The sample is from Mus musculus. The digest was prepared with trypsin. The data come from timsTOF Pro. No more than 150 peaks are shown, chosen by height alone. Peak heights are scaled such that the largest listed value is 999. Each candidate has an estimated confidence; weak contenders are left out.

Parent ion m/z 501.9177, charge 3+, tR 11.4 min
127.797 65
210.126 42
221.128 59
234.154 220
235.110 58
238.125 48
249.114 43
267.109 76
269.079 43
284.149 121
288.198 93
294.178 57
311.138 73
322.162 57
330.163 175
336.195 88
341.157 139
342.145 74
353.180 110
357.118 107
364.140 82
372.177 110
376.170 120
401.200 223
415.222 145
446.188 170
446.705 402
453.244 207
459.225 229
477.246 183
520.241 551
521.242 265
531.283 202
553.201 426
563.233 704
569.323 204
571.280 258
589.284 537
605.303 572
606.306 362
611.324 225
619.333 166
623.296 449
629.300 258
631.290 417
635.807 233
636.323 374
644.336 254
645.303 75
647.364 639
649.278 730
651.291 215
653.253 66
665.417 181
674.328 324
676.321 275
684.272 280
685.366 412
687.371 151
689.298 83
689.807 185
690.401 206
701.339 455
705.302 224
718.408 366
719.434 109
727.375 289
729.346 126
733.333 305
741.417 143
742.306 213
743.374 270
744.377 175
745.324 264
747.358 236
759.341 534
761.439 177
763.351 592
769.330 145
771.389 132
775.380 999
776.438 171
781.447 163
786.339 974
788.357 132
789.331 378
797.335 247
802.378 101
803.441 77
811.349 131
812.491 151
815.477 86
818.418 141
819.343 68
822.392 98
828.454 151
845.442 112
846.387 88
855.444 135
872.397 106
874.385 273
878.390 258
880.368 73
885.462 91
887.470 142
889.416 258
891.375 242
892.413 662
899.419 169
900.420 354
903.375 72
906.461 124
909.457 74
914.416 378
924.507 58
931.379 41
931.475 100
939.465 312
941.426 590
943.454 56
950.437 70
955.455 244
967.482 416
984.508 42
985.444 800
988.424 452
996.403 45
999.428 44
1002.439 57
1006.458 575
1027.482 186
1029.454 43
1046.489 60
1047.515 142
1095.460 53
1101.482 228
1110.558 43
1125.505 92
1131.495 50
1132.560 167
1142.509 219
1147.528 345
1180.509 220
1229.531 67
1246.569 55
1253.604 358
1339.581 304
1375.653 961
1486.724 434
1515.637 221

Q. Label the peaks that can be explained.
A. 520.241: y5, 649.278: y6, 786.339: y7, 899.419: y8, 1046.489: y9, 1147.528: y10, 1375.653: y12, 718.408: b6, 984.508: b8, 635.807: b11^2+, 446.188: y4-17, 1029.454: y9-17, 967.482: b8-17, 521.242: y5 isotope

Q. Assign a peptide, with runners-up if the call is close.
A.
#1 KDLTFLHEGNDSK (0.99)

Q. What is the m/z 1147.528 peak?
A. The peak at m/z 1147.528 is the ion y10, which here means the last 10 residues (TFLHEGNDSK), charge 1+.